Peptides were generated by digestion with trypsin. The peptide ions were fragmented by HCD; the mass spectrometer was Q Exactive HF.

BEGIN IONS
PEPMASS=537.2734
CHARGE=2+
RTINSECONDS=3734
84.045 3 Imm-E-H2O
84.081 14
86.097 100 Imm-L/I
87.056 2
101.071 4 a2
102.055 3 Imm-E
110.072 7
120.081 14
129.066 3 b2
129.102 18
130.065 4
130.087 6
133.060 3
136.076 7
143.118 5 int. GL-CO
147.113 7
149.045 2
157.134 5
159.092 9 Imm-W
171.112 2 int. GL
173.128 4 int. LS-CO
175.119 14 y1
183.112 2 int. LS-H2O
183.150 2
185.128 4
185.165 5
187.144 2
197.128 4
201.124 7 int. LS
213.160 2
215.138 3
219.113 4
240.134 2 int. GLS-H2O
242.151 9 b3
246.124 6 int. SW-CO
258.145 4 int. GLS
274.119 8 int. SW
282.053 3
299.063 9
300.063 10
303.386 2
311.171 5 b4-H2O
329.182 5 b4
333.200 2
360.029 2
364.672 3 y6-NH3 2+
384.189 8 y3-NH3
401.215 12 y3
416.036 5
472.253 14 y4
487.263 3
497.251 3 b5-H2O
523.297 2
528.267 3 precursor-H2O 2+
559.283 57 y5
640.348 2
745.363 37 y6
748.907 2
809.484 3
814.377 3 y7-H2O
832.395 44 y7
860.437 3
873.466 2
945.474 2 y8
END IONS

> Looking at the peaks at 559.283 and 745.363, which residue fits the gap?
Measured gap 186.080 versus residue mass 186.079: a match to tryptophan (W).

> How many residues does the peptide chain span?
The peptide is 10 residues long.

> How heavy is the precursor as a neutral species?
1072.532 Da, which is the difference m/z − 1.00728 multiplied by 2.

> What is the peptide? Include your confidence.
#1 AGLSWSAPER (99%)

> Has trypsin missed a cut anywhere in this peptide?
No site was missed.

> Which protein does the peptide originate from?
Bcl-2-related ovarian killer protein (BOK, Q9UMX3), residues 46 to 55.

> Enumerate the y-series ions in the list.
y1, y3, y4, y5, y6, y7 and y8.